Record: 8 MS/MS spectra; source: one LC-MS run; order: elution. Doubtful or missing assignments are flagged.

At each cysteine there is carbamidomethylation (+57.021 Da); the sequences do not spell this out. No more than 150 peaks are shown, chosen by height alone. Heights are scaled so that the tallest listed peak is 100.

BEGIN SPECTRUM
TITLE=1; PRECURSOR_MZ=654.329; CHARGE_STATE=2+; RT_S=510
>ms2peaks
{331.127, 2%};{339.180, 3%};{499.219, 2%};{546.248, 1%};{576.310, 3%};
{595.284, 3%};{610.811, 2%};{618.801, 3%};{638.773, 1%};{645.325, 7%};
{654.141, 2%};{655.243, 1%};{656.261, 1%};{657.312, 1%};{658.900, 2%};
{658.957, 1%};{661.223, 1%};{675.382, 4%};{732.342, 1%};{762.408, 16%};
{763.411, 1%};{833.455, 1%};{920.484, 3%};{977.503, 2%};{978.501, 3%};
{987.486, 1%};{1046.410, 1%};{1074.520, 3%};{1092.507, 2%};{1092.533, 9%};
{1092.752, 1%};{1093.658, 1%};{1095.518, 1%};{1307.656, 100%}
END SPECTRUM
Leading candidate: EVFNELDINSK
How sure: 35%
Close rivals: none found
Explained peaks: 576.310 [y5], 732.342 [b6], 1074.520 [b9 +DIN], 645.325 [parent-18^2], 1307.656 [parent]

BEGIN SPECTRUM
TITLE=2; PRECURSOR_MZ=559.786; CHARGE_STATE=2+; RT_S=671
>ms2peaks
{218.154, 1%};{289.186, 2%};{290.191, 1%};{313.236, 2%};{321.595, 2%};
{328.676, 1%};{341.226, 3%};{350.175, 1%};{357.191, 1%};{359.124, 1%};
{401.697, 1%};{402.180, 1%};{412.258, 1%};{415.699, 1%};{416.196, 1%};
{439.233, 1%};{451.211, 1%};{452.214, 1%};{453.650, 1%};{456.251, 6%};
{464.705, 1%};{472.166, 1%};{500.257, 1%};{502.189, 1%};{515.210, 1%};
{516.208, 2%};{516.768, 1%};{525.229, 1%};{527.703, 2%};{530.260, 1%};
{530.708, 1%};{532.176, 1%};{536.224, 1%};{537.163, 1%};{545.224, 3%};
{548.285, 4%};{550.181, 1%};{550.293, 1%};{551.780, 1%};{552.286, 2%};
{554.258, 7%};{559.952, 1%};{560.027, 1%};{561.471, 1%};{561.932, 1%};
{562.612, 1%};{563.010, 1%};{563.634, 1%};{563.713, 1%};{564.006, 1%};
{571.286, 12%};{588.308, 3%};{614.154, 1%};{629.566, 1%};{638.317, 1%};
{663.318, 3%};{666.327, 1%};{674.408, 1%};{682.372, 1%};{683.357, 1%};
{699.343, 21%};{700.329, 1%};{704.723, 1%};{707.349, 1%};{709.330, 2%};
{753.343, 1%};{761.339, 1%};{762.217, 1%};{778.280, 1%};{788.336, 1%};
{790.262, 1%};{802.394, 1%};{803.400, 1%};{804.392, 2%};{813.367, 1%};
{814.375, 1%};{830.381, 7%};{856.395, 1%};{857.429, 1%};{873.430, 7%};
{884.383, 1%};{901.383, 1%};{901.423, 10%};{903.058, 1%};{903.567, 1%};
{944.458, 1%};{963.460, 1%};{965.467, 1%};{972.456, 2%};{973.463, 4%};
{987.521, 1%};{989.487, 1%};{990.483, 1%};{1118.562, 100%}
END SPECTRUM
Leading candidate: unidentified

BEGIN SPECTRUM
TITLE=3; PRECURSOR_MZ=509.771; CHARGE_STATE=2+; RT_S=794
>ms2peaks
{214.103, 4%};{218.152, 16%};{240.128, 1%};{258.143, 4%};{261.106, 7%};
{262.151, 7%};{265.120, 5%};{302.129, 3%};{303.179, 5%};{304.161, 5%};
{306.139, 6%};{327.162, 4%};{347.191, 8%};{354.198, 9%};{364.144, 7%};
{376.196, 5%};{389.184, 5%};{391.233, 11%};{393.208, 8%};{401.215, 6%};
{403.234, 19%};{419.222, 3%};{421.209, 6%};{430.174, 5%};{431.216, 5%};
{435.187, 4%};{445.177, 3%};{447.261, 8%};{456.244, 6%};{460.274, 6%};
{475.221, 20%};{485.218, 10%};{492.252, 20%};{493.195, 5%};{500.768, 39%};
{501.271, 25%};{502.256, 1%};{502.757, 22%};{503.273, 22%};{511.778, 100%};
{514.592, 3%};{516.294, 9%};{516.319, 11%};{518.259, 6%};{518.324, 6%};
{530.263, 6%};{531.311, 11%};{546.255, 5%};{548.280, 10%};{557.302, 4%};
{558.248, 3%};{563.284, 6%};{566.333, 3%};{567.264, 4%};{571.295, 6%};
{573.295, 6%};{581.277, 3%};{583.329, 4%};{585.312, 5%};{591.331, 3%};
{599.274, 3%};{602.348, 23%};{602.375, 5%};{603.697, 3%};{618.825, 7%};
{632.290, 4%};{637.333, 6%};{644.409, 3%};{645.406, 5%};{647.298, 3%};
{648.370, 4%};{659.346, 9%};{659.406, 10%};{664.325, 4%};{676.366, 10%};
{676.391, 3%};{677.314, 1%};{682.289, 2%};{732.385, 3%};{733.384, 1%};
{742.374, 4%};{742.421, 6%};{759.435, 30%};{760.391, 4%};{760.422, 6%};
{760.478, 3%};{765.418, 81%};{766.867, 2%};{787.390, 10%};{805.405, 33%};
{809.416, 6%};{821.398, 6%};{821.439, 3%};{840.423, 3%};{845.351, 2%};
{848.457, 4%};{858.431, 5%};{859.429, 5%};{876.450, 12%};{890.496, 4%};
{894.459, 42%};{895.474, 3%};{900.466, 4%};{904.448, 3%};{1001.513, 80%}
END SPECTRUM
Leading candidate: QMDKIVER
How sure: 75%
Close rivals: none found
Explained peaks: 304.161 [y2 +ER], 403.234 [y3 +V], 516.319 [y4 +I], 644.409 [y5 +K], 759.435 [y6 +D], 485.218 [b4-18], 500.768 [parent-18^2], 501.271 [parent-18^2 13C]

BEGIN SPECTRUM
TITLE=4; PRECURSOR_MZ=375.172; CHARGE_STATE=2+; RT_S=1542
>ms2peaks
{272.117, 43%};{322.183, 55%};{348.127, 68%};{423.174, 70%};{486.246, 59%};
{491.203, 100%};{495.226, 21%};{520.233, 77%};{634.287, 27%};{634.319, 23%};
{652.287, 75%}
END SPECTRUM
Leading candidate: AASDETR
How sure: 35%
Close rivals: none found
Explained peaks: 520.233 [y4]

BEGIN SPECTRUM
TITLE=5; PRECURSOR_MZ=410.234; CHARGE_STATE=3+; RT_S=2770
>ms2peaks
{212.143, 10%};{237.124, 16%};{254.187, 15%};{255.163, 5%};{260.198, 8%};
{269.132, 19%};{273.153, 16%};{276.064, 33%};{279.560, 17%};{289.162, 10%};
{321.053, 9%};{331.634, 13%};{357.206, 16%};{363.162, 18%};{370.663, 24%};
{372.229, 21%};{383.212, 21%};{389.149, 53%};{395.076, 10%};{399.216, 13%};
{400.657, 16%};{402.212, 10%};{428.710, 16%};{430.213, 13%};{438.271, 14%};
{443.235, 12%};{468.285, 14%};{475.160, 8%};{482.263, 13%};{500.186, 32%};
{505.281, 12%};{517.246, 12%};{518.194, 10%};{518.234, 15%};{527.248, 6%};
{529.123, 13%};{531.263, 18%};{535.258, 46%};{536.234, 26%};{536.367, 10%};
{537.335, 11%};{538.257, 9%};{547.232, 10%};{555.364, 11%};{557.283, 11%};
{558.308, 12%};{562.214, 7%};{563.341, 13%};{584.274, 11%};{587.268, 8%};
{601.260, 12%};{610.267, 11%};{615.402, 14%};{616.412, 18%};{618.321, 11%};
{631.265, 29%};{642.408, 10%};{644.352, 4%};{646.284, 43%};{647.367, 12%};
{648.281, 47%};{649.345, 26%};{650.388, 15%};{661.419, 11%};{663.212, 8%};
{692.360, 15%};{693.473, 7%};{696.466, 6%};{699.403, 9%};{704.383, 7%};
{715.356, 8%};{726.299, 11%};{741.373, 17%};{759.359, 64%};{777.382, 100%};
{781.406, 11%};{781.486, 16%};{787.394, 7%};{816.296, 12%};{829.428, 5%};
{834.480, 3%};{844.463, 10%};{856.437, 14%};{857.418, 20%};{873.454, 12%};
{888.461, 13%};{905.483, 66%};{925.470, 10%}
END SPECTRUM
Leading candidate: unidentified

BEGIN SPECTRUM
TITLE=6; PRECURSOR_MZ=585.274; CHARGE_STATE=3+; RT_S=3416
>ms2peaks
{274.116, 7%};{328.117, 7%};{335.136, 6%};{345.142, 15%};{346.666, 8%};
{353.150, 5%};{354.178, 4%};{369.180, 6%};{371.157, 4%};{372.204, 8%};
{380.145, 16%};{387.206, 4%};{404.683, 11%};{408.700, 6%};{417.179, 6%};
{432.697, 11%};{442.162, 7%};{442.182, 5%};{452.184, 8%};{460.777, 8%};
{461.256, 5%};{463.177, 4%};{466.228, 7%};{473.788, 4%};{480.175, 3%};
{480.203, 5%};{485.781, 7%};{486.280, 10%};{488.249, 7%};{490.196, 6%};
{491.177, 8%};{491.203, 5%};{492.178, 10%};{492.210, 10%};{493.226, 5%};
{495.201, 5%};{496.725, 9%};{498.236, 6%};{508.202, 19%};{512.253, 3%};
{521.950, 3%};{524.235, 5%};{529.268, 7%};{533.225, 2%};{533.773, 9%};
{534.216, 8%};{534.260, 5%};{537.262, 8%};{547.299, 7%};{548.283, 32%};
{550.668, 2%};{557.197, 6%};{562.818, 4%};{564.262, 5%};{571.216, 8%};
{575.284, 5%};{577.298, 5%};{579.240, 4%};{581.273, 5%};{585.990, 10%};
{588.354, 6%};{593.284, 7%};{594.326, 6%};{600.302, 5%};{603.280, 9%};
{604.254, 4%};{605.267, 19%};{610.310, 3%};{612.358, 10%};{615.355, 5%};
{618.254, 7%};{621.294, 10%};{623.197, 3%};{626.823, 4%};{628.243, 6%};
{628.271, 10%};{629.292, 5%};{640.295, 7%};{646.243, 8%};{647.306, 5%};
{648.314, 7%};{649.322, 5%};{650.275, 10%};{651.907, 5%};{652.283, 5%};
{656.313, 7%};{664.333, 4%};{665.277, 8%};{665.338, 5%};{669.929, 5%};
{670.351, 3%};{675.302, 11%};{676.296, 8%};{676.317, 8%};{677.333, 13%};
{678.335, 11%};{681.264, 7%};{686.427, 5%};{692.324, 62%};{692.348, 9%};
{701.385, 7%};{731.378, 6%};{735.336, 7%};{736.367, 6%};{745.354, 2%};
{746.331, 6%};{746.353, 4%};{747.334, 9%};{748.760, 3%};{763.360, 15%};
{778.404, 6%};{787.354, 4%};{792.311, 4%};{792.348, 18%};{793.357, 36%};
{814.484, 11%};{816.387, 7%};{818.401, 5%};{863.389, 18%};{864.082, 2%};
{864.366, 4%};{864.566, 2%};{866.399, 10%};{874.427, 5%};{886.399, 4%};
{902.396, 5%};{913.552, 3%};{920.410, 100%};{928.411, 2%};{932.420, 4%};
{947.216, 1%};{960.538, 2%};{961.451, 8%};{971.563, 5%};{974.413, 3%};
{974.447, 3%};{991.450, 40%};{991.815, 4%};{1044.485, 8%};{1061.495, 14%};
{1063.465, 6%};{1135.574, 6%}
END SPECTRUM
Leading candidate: unknown

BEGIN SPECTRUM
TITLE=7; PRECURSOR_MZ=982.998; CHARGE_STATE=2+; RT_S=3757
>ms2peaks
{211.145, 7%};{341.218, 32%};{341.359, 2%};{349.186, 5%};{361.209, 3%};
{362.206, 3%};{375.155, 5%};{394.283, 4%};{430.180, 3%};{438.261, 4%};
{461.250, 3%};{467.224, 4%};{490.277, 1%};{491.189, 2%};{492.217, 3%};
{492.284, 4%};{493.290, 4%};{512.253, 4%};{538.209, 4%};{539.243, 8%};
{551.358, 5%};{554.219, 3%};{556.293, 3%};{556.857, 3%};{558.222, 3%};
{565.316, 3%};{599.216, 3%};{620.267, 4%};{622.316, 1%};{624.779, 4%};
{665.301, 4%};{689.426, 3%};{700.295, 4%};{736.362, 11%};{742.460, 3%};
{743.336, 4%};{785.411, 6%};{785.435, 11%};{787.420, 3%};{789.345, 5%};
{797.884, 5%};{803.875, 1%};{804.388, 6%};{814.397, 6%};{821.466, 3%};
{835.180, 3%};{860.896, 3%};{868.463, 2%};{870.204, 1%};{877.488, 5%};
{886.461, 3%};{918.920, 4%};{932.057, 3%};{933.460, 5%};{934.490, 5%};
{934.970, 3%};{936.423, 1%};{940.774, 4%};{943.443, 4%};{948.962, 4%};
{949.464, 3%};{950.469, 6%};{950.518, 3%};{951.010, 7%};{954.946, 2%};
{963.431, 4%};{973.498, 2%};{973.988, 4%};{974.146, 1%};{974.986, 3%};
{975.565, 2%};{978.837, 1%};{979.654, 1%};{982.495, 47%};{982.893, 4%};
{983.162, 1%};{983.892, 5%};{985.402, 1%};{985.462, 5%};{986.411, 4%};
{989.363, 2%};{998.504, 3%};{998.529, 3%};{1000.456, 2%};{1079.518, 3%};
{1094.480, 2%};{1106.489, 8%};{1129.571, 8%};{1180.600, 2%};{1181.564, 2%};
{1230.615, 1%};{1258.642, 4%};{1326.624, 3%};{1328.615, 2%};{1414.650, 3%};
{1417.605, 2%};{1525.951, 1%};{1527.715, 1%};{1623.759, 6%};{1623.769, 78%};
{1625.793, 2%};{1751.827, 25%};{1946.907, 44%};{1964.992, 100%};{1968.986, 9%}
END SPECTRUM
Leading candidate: no peptide assigned
Some peaks fit a peptide that may have been co-isolated: VLQPLSM(ox)TENVNNFDVK [z=2] - 341.218 [b3], 361.209 [y3], 551.358 [b5], 622.316 [y5], 736.362 [y6], 1623.769 [y14], 1751.827 [y15]

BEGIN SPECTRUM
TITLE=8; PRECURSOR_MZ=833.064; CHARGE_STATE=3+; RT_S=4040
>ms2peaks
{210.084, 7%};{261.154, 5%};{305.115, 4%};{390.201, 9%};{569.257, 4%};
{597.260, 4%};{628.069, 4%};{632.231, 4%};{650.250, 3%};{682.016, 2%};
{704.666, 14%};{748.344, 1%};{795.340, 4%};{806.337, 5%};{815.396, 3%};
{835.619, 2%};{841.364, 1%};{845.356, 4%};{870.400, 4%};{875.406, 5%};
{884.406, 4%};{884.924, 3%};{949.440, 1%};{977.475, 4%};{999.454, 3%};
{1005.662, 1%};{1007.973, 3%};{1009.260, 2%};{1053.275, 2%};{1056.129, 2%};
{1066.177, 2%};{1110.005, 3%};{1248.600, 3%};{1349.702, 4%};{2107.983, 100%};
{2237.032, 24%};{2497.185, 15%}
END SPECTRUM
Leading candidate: unknown

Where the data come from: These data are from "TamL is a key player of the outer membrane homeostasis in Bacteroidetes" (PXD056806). This sample is of Flavobacterium johnsoniae origin. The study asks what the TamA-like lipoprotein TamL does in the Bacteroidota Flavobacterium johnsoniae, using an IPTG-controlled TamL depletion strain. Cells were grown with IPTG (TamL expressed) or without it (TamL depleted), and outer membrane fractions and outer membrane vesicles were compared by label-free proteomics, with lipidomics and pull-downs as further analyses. The sample: medium: CYE medium. Peptides were generated by digestion with trypsin. Which instrument? timsTOF Pro.